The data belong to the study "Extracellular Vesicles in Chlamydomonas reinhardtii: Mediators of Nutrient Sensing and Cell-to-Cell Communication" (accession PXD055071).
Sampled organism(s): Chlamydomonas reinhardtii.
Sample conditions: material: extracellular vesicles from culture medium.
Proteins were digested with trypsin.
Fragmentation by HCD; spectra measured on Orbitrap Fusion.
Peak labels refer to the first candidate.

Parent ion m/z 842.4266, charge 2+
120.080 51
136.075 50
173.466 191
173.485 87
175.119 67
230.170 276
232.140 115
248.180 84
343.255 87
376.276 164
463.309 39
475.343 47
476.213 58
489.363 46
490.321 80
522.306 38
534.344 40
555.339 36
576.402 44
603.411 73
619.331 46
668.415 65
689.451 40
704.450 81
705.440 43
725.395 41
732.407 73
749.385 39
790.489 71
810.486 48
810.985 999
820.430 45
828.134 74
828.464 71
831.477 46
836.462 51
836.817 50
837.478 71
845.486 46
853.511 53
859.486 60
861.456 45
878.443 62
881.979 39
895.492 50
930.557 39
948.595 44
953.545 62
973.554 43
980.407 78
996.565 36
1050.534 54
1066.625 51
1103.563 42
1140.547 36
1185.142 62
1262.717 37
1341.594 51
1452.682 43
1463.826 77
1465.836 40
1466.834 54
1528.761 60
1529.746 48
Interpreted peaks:
175.119: y1 +R
232.140: y2 +G
476.213: y4 +ED
980.407: y8
1341.594: y11 +FLT
343.255: b1 +[+229.1629]-L
490.321: b2 +F
603.411: b3 +L
704.450: b4 +T
930.557: b6 +PE
1452.682: b10
120.080: immonium F
136.075: immonium Y
230.170: tag ion
Candidate: [+229.1629]-LFLTPEYN[+0.9840]EDGR
Reliability: high, 95%
Mass error: +1.9 ppm; Share of listed intensity explained: 23%; Cleavages seen: 8 of 11; Protein match: Calpain catalytic domain-containing protein (CHLRE_17g728300v5, A0A2K3CQR8); Organism: Chlamydomonas reinhardtii; Precursor neutral mass: 1682.839 Da; Order not shown by the fragments: P5-E6, Y7-N8, E9-D10